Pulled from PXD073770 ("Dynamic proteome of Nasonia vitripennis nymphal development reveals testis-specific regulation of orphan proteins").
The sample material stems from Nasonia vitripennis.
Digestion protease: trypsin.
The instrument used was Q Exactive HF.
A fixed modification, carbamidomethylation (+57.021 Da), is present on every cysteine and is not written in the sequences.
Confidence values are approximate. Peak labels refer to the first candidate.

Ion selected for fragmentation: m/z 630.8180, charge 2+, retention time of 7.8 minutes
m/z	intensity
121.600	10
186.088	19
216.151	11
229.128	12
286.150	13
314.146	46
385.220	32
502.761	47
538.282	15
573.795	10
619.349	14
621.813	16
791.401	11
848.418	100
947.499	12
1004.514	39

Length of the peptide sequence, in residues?
15 residues.

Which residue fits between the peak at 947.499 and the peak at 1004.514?
The match is glycine (G): gap 57.015, residue mass 57.021.

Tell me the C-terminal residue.
That is arginine (R).

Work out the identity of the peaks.
619.349 -> y6, 791.401 -> y8 +GD, 848.418 -> y9 +G, 947.499 -> y10 +V, 1004.514 -> y11 +G, 502.761 -> y11++, 538.282 -> y12++ +A, 573.795 -> y13++ +A, 186.088 -> b3 +GGA, 314.146 -> b5 +AG, 286.150 -> a5, 621.813 -> precursor-H2O++

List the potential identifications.
GGAAGVGGDKTTGGR
Match confidence: 99%